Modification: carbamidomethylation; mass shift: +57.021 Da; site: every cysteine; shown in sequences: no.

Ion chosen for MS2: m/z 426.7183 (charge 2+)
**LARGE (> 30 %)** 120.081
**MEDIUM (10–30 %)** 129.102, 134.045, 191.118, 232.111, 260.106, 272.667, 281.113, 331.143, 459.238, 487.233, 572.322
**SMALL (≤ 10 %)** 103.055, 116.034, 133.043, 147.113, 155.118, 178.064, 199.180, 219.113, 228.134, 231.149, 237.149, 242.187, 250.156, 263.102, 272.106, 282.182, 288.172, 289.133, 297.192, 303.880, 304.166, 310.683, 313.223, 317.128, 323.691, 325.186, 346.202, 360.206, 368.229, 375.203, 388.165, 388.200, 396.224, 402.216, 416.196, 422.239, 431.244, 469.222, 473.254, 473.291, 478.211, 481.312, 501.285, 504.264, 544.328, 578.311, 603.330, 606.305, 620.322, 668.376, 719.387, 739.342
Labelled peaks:
  134.045 y_1+ +D
  281.113 y_2+ +F
  739.342 y_6+
  242.187 b_2+ +IK
  402.216 b_3+ +C
  501.285 b_4+ +V
  572.322 b_5+ +A
  719.387 b_6+ +F
  116.034 y_1-H2O+
  263.102 y_2-H2O+
  473.291 a_4+
  544.328 a_5+
  191.118 int. AF-CO
  219.113 int. AF
  232.111 int. CV-CO
  260.106 int. CV
  289.133 int. KC
  331.143 int. CVA
  388.200 int. KCV
  459.238 int. KCVA
  478.211 int. CVAF
  120.081 imm. F
  133.043 imm. C(cam)
Possible sequences:
- IKCVAFD, probability 0.98
Mods: only the fixed ones | Molecular formula: C38H61N9O11S | Theoretical neutral mass: 851.4211 Da | Error: +1.1 ppm | Share of listed intensity explained: 63% | Bonds covered: 6 of 6 | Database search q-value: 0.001 | Source protein: Galectin-1 (LGALS1, P09382) | Order not shown by the fragments: none

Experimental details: Origin (species): Homo sapiens. The sample: material: right atrium biopsy; clinical group: mitral valve regurgitation; fraction: 6. The protease here was trypsin. Mass spectrometer: Q Exactive. Fragmentation method: HCD.